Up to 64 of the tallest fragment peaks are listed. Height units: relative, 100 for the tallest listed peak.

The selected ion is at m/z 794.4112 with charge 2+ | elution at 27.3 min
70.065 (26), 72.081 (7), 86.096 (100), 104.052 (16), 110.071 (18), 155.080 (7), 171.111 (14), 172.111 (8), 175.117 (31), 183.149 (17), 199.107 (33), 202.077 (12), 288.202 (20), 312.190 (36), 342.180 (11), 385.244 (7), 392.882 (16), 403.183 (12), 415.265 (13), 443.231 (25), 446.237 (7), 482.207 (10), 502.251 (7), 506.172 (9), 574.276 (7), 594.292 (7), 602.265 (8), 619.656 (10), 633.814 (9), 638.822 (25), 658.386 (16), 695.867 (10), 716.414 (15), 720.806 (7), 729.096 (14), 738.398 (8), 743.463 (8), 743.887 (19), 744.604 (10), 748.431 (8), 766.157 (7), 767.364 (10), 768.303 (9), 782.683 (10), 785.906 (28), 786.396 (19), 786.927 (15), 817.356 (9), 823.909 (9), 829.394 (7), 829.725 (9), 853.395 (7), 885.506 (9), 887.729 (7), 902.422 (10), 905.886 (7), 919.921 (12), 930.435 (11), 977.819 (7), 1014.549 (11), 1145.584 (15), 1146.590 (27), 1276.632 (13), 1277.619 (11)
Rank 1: TPIMMENIQELIR
Certainty: very strong
Chemical formula: C68H118N18O21S2; Calculated monoisotopic mass: 1586.8160 Da; Precursor error: -5.2 ppm; Bond coverage: 10 of 12; From protein: Acrosin-binding protein (ACRBP, A0A9L0R2I4); Residues: 411-423; Organism: Equus caballus; Measured neutral mass: 1586.808 Da
Peak labels: 70.065 (imm. P); 86.096 (imm. L/I); 104.052 (imm. M); 171.111 (a2); 175.117 (y1); 199.107 (b2); 288.202 (y2); 312.190 (b3); 342.180 (int PIM); 443.231 (b4); 506.172 (int MMEN); 574.276 (b5); 602.265 (int PIMME); 638.822 (y10++); 658.386 (y5); 743.887 (y12++); 785.906 (p-NH3++); 817.356 (b7); 885.506 (y7); 930.435 (b8); 1014.549 (y8); 1145.584 (y9); 1276.632 (y10)

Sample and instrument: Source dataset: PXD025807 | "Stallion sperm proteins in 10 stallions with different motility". The origin of the sample is Equus caballus. The sample: material: spermatozoa; method: reversed-phase UHPLC, positive ESI, Q-TOF, auto MS/MS, label-free. The enzyme used for digestion was trypsin. MS2 fragmentation method: CID.